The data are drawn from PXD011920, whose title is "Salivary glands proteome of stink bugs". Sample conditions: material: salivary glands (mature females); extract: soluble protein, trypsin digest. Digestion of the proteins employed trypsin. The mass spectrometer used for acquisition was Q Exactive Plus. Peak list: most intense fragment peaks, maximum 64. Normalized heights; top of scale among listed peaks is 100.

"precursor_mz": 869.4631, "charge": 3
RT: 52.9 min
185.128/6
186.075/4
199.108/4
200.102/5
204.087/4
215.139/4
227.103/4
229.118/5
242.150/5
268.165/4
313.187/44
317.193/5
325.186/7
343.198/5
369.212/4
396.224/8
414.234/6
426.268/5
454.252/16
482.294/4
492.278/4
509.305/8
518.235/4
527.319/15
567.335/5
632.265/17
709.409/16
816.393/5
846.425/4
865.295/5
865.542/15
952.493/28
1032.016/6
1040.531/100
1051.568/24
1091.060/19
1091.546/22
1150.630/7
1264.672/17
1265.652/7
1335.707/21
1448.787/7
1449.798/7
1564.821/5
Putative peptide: LAQLTPGFSGADIANVVNEAALHAAR 99%
Modifications: none | Calculated monoisotopic mass: 2605.3612 Da | Matched intensity: 77% | Backbone bonds with an ion: 14 of 25 | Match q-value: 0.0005 | Residues the ladder does not order: L1-A2, P6-D12, N18-E19, A24-R26
Annotated peaks:
mz,ion
1040.53,y21²⁺
313.19,b3
952.49,y9
1051.57,y10
1335.71,y13
1091.06,y22²⁺
1264.67,y12
709.41,y7
454.25,y4
527.32,b5
509.31,b5-H2O
1150.63,y11
1449.80,y14 M+1
325.19,internal QLT-H2O
1448.79,y14
414.23,internal AQLT
1032.02,y21-NH3²⁺
185.13,b2
343.20,internal QLT
242.15,internal QL
426.27,b4
200.10,internal AQ
567.34,y5
229.12,internal DI
317.19,y3
369.21,internal LTPG
215.14,internal LT
199.11,internal TP